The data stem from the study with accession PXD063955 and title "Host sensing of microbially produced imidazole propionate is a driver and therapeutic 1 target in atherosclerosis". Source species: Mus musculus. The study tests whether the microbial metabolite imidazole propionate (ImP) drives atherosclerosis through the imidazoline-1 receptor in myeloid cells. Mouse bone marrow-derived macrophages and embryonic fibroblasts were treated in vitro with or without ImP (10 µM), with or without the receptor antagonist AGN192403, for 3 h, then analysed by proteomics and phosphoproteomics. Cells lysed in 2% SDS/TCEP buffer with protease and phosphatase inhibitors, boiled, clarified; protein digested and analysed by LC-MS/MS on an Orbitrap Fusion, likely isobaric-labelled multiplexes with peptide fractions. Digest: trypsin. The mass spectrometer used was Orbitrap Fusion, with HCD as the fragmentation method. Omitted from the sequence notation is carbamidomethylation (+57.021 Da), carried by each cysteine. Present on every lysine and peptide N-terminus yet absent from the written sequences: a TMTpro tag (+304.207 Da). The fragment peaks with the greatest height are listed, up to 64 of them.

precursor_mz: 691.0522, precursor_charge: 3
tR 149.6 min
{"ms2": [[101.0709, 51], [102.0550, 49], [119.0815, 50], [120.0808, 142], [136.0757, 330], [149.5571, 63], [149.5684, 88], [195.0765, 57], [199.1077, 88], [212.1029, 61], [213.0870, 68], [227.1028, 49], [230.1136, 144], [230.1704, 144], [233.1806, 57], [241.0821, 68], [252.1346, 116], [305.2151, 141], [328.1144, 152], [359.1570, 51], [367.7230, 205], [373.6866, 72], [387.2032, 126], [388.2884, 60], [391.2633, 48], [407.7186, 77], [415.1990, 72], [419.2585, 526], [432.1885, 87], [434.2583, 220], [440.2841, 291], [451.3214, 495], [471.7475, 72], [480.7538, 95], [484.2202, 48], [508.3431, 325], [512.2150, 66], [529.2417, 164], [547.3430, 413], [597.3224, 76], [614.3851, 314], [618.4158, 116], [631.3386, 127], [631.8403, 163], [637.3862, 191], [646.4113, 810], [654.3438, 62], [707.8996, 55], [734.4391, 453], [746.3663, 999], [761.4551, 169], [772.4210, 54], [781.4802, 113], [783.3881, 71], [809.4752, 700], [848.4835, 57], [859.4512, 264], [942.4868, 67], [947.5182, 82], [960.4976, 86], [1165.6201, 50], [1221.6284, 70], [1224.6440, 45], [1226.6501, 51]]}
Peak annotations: 451.3214 is y1+, 508.3431 is y2+, 637.3862 is y3+, 734.4391 is y4+, 367.7230 is y4++, 848.4835 is y5+, 1165.6201 is y8+, 631.8403 is y9++, 434.2583 is b1+, 547.3430 is b2+, 646.4113 is b3+, 809.4752 is b4+, 618.4158 is a3+, 781.4802 is a4+, 199.1077 is int PE-CO, 212.1029 is int NP, 227.1028 is int PE, 252.1346 is int PPG, 415.1990 is int YPPG, 432.1885 is int PGYN, 529.2417 is int PPGYN, 102.0550 is Imm-E, 136.0757 is Imm-Y, 305.2151 is cleaved tag
What it could be:
1. ELVYPPGYNPEGK, 0.99
Molecular formula: C84[13C]14H149N17[15N]4O27; Precursor error: +3.1 ppm; Intensity explained: 51%; Organism: Mus musculus; Order taken from the database: P6-Y8